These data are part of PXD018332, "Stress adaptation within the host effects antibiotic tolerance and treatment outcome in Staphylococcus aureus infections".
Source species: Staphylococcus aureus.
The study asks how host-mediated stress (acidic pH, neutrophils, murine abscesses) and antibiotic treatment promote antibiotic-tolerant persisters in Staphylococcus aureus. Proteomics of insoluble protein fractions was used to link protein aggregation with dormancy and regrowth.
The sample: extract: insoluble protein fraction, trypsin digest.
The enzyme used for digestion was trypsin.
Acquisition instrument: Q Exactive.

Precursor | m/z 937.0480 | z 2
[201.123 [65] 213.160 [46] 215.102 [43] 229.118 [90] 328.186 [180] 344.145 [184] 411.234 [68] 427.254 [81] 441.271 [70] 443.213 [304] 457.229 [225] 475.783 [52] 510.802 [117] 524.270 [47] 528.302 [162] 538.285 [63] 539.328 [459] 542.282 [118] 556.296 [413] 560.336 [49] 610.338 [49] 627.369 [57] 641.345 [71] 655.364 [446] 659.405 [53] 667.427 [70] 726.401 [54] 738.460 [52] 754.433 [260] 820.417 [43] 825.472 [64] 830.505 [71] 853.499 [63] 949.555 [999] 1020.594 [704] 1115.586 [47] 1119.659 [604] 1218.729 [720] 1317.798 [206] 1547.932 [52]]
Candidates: {"VDLDLVVVAPNAKPPVAR": "99%"}
Elemental formula: C85H145N23O24; Calculated monoisotopic mass: 1872.0833 Da; Error: -1.0 ppm; Intensity explained: 91%; Backbone bonds with an ion: 11 of 17; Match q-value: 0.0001
Annotation: internal-DL-CO at 201.123 | internal-LV at 213.160 | b(2) at 215.102 | internal-DL at 229.118 | b(3) at 328.186 | internal-DLD at 344.145 | internal-PNAK at 411.234 | internal-DLVV at 427.254 | internal-LDLV at 441.271 | b(4) at 443.213 | internal-DLDL at 457.229 | y(10)++ at 510.802 | a(5) at 528.302 | b(5)-H2O at 538.285 | y(5) at 539.328 | b(5) at 556.296 | y(11)++ at 560.336 | a(6) at 627.369 | b(6) at 655.364 | y(13)++ at 659.405 | y(6) at 667.427 | y(7) at 738.460 | b(7) at 754.433 | b(8) at 853.499 | y(9) at 949.555 | y(10) at 1020.594 | y(11) at 1119.659 | y(12) at 1218.729 | y(13) at 1317.798